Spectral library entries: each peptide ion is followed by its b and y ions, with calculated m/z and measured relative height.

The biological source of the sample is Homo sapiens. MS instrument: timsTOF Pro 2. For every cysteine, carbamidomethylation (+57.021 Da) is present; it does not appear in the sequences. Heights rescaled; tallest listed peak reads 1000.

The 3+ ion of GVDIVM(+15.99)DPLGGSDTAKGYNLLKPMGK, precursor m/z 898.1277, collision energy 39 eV
272.124  1000 = b3; 385.208  863 = b4; 432.228  444 = y4; 484.277  923 = b5; 560.323  496 = y5; 560.813  530 = y10++; 631.312  402 = b6; 673.407  461 = y6; 710.903  837 = y13++; 746.339  513 = b7
786.882  547 = b16++; 840.443  769 = y16++; 843.392  427 = b8; 868.954  504 = y17++; 896.925  521 = b18++; 900.534  539 = y8; 925.496  581 = y18++; 974.022  701 = y19++; 1013.497  350 = b10; 1031.536  632 = y20++
1067.030  393 = b21++; 1105.053  598 = y21++; 1120.618  85 = y10; 1154.587  479 = y22++; 1211.129  658 = y23++; 1268.643  359 = y24++

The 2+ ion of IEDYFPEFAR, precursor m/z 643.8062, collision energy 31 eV
243.134  120 = b2; 246.156  35 = y2; 358.161  247 = b3; 393.224  74 = y3; 521.224  78 = b4; 522.267  69 = y4; 619.320  1000 = y5; 668.293  106 = b5; 765.345  63 = b6; 766.388  276 = y6
929.452  291 = y7; 1044.479  490 = y8; 1173.521  110 = y9

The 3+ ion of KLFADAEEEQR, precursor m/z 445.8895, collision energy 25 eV
242.186  89 = b2; 303.178  431 = y2; 389.255  327 = b3; 432.220  157 = y3; 460.292  190 = b4; 474.207  173 = y8++; 561.263  1000 = y4; 575.319  605 = b5; 646.356  657 = b6; 690.305  226 = y5
761.342  343 = y6; 775.398  177 = b7; 876.369  177 = y7; 904.441  210 = b8; 947.406  194 = y8

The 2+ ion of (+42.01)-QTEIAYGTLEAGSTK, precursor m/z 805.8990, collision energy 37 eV
272.124  369 = b2; 401.167  377 = b3; 514.251  680 = b4; 585.288  615 = b5; 748.351  574 = b6; 805.373  754 = b7; 806.425  590 = y8; 1026.510  1000 = y10; 1097.547  656 = y11; 1339.674  197 = y13
1464.685  238 = b14

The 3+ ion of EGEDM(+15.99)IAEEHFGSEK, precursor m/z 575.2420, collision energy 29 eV
276.155  395 = y2; 417.193  495 = y7++; 420.209  431 = y4; 431.141  486 = b4; 481.714  587 = y8++; 517.233  899 = y9++; 567.277  504 = y5; 573.775  257 = y10++; 578.176  468 = b5; 647.293  707 = y11++
704.336  376 = y6; 704.806  688 = y12++; 769.327  1000 = y13++; 797.838  514 = y14++; 833.379  431 = y7; 962.421  661 = y8; 1033.458  431 = y9; 1146.543  239 = y10

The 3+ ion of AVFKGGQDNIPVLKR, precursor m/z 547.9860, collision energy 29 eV
303.214  36 = y2; 306.713  211 = y5++; 318.181  51 = b3; 402.206  50 = b8++; 416.298  47 = y3; 446.276  21 = b4; 459.227  66 = b9++; 515.366  55 = y4; 515.769  92 = b10++; 560.319  55 = b6
570.330  56 = y10++; 598.841  67 = y11++; 612.419  1000 = y5; 662.888  112 = y12++; 688.378  50 = b7; 725.503  30 = y6; 736.423  105 = y13++; 785.957  59 = y14++; 803.405  126 = b8; 839.546  26 = y7
917.448  294 = b9; 954.573  23 = y8; 1030.532  45 = b10; 1196.675  42 = y11; 1324.770  24 = y12

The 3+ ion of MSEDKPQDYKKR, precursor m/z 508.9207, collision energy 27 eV
303.214  125 = y2; 355.203  245 = y5++; 419.233  211 = y6++; 431.309  105 = y3; 467.759  225 = y7++; 531.806  607 = y8++; 589.320  170 = y9++; 594.372  120 = y4; 611.774  164 = b10++; 653.841  161 = y10++
697.357  1000 = y11++; 709.399  86 = y5; 837.458  130 = y6; 934.510  216 = y7

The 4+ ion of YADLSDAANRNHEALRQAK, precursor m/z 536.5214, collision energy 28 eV
350.135  814 = b3; 686.431  604 = y6; 704.382  488 = y12++; 739.900  663 = y13++; 797.414  279 = y14++; 815.473  826 = y7; 840.930  1000 = y15++; 897.472  779 = y16++; 1066.575  593 = y9

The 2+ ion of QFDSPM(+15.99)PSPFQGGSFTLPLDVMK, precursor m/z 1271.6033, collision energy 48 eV
278.153  461 = y2; 377.222  294 = y3; 478.193  539 = b4; 492.249  637 = y4; 575.246  441 = b5; 702.385  627 = y6; 722.281  402 = b6; 906.366  1000 = b8; 1063.586  490 = y9; 1264.661  539 = y12
1636.840  196 = y15